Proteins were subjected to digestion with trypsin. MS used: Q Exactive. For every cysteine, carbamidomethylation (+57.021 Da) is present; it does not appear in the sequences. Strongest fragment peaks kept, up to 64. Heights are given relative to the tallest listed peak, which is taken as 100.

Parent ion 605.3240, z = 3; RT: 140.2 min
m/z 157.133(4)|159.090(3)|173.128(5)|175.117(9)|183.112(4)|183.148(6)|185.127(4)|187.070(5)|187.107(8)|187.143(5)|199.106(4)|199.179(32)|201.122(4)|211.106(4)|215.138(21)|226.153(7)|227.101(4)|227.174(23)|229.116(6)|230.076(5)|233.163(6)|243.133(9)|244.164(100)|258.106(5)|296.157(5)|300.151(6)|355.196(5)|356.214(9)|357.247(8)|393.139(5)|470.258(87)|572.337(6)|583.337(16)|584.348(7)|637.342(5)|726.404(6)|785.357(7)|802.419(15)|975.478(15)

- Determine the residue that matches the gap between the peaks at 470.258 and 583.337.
  Delta = 113.079; match: leucine or isoleucine (L/I) (residue mass 113.084).

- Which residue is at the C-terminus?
  It is lysine (K).

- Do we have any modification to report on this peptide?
  No, none.

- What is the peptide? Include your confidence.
  ILELADALDNYIPEPK (prob. 99%)

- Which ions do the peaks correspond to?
  157.133 = internal LA-CO | 185.127 = internal LA | 187.070 = internal AD | 187.107 = y3^2+ | 199.106 = internal PE-CO | 199.179 = a2 | 201.122 = internal LD-CO | 215.138 = internal LE-CO | 226.153 = y2-H2O | 227.101 = internal PE | 227.174 = b2 | 229.116 = internal LD | 230.076 = internal DN | 243.133 = internal LE | 244.164 = y2 | 258.106 = internal ADA | 300.151 = internal LAD | 355.196 = y3-H2O | 356.214 = b3 | 393.139 = internal DNY | 470.258 = y4 | 583.337 = y5 | 637.342 = b6-H2O | 726.404 = b7 | 975.478 = y8